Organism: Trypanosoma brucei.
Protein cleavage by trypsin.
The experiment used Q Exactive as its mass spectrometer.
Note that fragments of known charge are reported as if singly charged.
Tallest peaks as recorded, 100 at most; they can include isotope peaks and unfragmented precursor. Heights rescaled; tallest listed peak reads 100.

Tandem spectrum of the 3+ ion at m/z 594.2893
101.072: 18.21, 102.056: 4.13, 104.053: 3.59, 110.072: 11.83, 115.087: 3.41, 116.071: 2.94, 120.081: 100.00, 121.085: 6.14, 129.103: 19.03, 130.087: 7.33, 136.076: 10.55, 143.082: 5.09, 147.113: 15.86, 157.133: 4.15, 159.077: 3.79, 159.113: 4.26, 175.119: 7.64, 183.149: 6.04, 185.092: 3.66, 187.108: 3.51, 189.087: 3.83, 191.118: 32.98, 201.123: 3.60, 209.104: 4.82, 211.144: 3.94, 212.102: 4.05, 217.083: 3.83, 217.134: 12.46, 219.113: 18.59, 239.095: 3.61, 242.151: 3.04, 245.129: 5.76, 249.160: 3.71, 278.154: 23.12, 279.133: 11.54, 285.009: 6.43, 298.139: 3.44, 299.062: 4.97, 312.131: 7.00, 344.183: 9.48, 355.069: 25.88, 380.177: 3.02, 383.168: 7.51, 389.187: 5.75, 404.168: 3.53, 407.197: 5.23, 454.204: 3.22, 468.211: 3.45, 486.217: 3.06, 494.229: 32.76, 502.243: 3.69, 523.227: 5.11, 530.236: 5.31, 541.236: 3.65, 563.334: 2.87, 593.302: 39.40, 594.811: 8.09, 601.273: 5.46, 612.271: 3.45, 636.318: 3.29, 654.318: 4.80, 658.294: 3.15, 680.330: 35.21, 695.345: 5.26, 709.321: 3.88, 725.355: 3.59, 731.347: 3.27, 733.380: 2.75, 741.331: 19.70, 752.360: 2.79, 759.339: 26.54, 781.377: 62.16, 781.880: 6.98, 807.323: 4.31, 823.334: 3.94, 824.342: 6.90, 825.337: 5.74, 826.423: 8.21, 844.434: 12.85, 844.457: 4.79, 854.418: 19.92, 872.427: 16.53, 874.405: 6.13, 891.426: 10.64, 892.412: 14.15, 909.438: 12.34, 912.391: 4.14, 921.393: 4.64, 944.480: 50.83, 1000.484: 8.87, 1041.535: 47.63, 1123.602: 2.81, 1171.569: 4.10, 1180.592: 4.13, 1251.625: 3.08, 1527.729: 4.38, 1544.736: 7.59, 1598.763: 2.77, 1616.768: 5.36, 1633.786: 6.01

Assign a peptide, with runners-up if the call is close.
FASSHAGTLQTSVSEMK (high, 99%)

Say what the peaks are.
m/z 147.113: y1+
m/z 278.154: y2+
m/z 407.197: y3+
m/z 494.229: y4+
m/z 680.330: y6+
m/z 781.377: y7+
m/z 909.438: y8+
m/z 1180.592: y11+
m/z 1251.625: y12+
m/z 1633.786: y16+
m/z 219.113: b2+
m/z 530.236: b5+
m/z 601.273: b6+
m/z 658.294: b7+
m/z 759.339: b8+
m/z 380.177: b8++
m/z 872.427: b9+
m/z 1000.484: b10+
m/z 752.360: b15++
m/z 129.103: y1-H2O+
m/z 130.087: y1-NH3+
m/z 389.187: y3-H2O+
m/z 891.426: y8-H2O+
m/z 892.412: y8-NH3+
m/z 1544.736: y15-H2O+
m/z 741.331: b8-H2O+
m/z 854.418: b9-H2O+
m/z 191.118: a2+
m/z 502.243: a5+
m/z 731.347: a8+
m/z 844.434: a9+
m/z 159.077: AS internal
m/z 159.113: SV-CO internal
m/z 187.108: SV internal
m/z 189.087: TS internal
m/z 209.104: HA internal
m/z 217.083: SE internal
m/z 242.151: LQ internal
m/z 312.131: SSH internal
m/z 383.168: ASSH internal
m/z 101.072: imm Q
m/z 102.056: imm E
m/z 104.053: imm M
m/z 110.072: imm H
m/z 120.081: imm F
m/z 121.085: imm F 13C